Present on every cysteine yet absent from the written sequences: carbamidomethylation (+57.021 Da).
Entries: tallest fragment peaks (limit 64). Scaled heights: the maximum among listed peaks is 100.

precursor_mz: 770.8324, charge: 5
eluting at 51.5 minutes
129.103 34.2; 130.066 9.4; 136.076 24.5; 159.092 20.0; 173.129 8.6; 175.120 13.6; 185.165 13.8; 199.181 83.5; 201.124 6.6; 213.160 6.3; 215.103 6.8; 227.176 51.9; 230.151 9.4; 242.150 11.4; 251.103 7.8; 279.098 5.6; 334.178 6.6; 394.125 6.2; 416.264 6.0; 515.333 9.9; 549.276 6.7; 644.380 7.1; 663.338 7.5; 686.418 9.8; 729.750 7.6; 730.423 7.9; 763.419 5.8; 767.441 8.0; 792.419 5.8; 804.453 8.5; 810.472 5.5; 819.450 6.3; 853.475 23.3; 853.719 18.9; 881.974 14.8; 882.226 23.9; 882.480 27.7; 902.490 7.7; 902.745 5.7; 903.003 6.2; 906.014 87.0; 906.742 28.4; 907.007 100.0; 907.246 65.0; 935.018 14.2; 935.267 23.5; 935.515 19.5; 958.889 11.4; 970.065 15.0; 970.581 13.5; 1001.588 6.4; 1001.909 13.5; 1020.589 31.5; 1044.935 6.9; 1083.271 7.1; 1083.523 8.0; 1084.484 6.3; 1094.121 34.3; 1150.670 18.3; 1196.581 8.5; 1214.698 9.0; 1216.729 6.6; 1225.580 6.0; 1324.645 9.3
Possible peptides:
1. ILVDYDEKGYLLQIFTKPVQDRPTLFLEVIQR (prob. 90%)
Molecular formula: C180H285N43O50 | Calculated monoisotopic mass: 3849.1080 Da | Explained intensity: 47% | Bond coverage: 15 of 31 | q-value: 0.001 | Protein match: 4-hydroxyphenylpyruvate dioxygenase (HPD, P32754) | Precursor neutral mass: 3849.126 Da | Order not fixed by the main ion series: V3-E7, G9-Y10, P18-D21, R22-L27, I30-Q31
Ions assigned:
129.103 34.2 [?]; 130.066 9.4 [?]; 136.076 24.5 [immonium Y]; 159.092 20.0 [?]; 173.129 8.6 [?]; 175.120 13.6 [y1]; 185.165 13.8 [internal LV-CO]; 199.181 83.5 [a2]; 201.124 6.6 [?]; 213.160 6.3 [internal LV]; 215.103 6.8 [internal VD]; 227.176 51.9 [b2]; 230.151 9.4 [internal TK]; 242.150 11.4 [internal LQ]; 251.103 7.8 [internal DY-CO]; 279.098 5.6 [internal DY]; 334.178 6.6 [internal GYL]; 394.125 6.2 [internal DYD]; 416.264 6.0 [y3]; 515.333 9.9 [y4]; 549.276 6.7 [?]; 644.380 7.1 [y5]; 663.338 7.5 [?]; 686.418 9.8 [y11²⁺]; 729.750 7.6 [y18³⁺]; 730.423 7.9 [?]; 763.419 5.8 [?]; 767.441 8.0 [y19³⁺]; 792.419 5.8 [?]; 804.453 8.5 [?]; 810.472 5.5 [?]; 819.450 6.3 [?]; 853.475 23.3 [?]; 853.719 18.9 [?]; 881.974 14.8 [?]; 882.226 23.9 [?]; 882.480 27.7 [?]; 902.490 7.7 [?]; 902.745 5.7 [?]; 903.003 6.2 [?]; 906.014 87.0 [y15²⁺]; 906.742 28.4 [?]; 907.007 100.0 [?]; 907.246 65.0 [?]; 935.018 14.2 [?]; 935.267 23.5 [?]; 935.515 19.5 [?]; 958.889 11.4 [y24³⁺]; 970.065 15.0 [y16²⁺]; 970.581 13.5 [?]; 1001.588 6.4 [y25³⁺]; 1001.909 13.5 [?]; 1020.589 31.5 [y17²⁺]; 1044.935 6.9 [?]; 1083.271 7.1 [?]; 1083.523 8.0 [?]; 1084.484 6.3 [?]; 1094.121 34.3 [y18²⁺]; 1150.670 18.3 [y19²⁺]; 1196.581 8.5 [b10]; 1214.698 9.0 [y20²⁺]; 1216.729 6.6 [?]; 1225.580 6.0 [?]; 1324.645 9.3 [?]

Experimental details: The sample under study is from Homo sapiens. Experimental condition: material: lens fiber cells; extract: urea-soluble fraction. The proteins had been digested by trypsin. Setup: Q Exactive, HCD.